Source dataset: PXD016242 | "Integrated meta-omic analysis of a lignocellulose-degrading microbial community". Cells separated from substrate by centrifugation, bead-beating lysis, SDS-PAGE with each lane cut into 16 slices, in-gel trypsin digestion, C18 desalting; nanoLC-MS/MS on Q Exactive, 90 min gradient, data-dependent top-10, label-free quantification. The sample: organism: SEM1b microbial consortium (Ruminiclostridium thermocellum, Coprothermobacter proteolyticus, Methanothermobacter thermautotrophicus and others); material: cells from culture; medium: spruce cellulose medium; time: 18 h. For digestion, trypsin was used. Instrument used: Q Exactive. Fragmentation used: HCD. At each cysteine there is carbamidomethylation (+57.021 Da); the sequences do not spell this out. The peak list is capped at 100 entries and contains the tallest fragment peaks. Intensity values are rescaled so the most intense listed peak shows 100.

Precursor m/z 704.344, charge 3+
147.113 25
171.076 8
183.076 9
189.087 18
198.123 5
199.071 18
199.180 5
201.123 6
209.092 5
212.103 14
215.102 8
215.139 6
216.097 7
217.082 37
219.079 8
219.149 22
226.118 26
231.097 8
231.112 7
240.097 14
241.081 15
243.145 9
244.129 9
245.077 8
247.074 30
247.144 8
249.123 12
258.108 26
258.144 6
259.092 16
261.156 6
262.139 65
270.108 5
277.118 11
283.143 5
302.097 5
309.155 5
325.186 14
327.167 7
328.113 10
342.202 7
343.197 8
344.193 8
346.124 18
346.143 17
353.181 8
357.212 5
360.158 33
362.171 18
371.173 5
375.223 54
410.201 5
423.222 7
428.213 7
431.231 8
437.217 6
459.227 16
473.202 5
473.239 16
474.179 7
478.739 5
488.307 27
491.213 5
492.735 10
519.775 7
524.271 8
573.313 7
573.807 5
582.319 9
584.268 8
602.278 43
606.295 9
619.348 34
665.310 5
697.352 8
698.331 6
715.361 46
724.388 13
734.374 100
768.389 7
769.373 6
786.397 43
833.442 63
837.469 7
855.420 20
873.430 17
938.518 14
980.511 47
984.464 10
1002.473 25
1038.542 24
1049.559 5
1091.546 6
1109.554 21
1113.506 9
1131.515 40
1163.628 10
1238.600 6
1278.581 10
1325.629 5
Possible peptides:
  EQIGEDEFPQTLSLTFEK (confidence 0.99)
Intensity explained: 16%
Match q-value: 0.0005
Measured neutral mass: 2110.010 Da
Ion assignments: 619.348 (y5-H2O), 258.108 (b2), 147.113 (y1), 241.081 (b2-NH3), 938.518 (y8), 240.097 (b2-H2O), 724.388 (y6), 1163.628 (y10), 582.319 (y10++), 524.271 (y4), 353.181 (b3-H2O), 343.197 (a3), 428.213 (b4), 837.469 (y7), 573.313 (y10-H2O++), 423.222 (y3), 769.373 (y13-NH3++), 258.144 (y2-H2O), 573.807 (y10-NH3++), 410.201 (b4-H2O), 1049.559 (y9-NH3)